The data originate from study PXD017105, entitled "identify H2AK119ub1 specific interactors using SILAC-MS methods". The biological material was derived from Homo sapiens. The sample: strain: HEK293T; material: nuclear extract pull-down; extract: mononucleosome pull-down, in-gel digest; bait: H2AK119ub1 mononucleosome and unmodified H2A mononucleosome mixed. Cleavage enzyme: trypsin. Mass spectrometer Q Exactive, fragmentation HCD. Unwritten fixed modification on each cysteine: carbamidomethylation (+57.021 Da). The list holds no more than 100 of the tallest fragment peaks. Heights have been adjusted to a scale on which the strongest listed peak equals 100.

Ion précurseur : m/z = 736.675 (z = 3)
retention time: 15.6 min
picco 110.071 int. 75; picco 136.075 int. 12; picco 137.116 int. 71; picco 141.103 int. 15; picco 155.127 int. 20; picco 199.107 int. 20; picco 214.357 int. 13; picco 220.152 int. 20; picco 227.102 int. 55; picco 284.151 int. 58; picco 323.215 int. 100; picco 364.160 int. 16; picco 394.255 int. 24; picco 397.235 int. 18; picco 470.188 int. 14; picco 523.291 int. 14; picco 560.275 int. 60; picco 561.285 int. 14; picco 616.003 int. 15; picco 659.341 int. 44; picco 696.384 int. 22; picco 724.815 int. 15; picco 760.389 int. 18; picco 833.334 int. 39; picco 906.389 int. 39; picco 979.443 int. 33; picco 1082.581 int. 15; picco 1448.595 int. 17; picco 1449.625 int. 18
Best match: M(ox)K(+8)LPEHPEGGEPEDDEAPAK(+8)
How sure: 0.90
Modifications: oxidation on M1, a heavy SILAC label on K2 and a heavy SILAC label on K20
Formula: C80[13C]12H142N20[15N]4O36S
Calculated mass: 2207.0023 Da
Explained intensity: 68%
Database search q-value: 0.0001
From protein: Cell growth-regulating nucleolar protein (LYAR, Q9NX58)
Position in protein: 287-306
Species: Homo sapiens
Observed mass: 2207.003 Da
Peak annotations: H immonium (110.071), y(1)-H2O (137.116), y(1) (155.127), int(PE-CO) (199.107), b(2)-CH4SO (220.152), int(PE) (227.102), b(2) (284.151), y(3) (323.215), int(PEH) (364.160), y(4) (394.255), b(3) (397.235), int(PEGGE) (470.188), y(5) (523.291), y(14)^2 (724.815), b(6) (760.389), y(17)^2 (906.389), y(9) (979.443)